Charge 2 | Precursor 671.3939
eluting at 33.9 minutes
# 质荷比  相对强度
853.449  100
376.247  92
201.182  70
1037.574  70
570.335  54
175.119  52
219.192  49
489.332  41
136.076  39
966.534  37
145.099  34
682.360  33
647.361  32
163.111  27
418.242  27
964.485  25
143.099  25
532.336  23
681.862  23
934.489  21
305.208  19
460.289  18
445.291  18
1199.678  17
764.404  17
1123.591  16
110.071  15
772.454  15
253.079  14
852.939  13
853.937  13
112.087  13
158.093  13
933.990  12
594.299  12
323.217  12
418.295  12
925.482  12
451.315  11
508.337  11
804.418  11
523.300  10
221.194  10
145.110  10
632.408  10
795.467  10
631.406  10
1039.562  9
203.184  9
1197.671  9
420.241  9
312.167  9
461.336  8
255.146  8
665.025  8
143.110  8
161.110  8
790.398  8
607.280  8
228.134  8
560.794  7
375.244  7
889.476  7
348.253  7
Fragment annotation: 112.09 [immonium R-NH3] | 158.09 [y1-NH3] | 175.12 [y1] | 255.15 [y2-NH3] | 312.17 [y3-NH3] | 348.25 [a1] | 376.25 [b1] | 461.34 [a2] | 489.33 [b2] | 570.34 [y5] | 772.45 [b5] | 853.45 [y8] | 966.53 [y9]
Candidates:
1) (+304.21)-ALPADLQGPR (55%)
2) another sequence or form (45%)
Observed mass: 1340.773 Da

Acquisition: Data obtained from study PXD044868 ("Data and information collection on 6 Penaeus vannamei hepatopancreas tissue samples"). Sample source (organism): Penaeus vannamei. Recorded for this sample: material: hepatopancreas; treatment: white spot syndrome virus infection; time: 12 h post infection. Protease: trypsin. Tandem mass spectra were obtained on Q Exactive HF.